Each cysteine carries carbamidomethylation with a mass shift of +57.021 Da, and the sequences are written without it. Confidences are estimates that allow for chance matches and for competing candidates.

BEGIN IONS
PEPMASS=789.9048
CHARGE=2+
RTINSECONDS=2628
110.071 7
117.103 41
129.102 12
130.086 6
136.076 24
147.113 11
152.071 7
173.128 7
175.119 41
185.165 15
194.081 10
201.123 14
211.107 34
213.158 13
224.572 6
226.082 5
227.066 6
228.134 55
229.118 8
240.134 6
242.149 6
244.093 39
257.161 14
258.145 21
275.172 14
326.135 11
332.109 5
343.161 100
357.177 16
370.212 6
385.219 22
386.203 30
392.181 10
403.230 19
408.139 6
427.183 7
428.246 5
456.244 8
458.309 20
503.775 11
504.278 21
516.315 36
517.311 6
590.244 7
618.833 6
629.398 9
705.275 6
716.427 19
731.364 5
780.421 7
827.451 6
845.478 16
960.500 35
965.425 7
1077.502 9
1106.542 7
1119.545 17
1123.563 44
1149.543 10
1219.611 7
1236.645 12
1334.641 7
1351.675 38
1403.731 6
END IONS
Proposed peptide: VQDLYDESILQQK
Confidence: very strong, 99%
Competing matches: none found
Formula: C69H111N17O25; Precursor mass error: +0.9 ppm; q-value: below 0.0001
Marked peaks:
mz,ion
129.10,y1-H2O
130.09,y1-NH3
136.08,Y immonium
147.11,y1
173.13,int(SI-CO)
201.12,int(SI)
211.11,b2-NH3
228.13,b2
229.12,int(DL)
242.15,int(LQ)
244.09,int(QD)
257.16,y2-H2O
258.15,y2-NH3
275.17,y2
326.14,b3-NH3
332.11,int(DES)
343.16,b3
357.18,int(QDL)
385.22,y3-H2O
386.20,y3-NH3
392.18,int(DLY)
403.23,y3
408.14,int(YDE)
456.24,b4
516.32,y4
618.83,y10++
629.40,y5
716.43,y6
731.36,y12-H2O++
845.48,y7
960.50,y8
1106.54,y9-NH3
1123.56,y9
1219.61,y10-NH3
1236.65,y10
1334.64,y11-NH3
1351.68,y11

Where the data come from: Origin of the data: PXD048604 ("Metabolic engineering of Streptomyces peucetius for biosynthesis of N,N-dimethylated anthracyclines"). The material is from Streptomyces peucetius subsp. caesius. Proteins were cut into peptides with trypsin. Fragmentation by HCD; spectra measured on Q Exactive HF.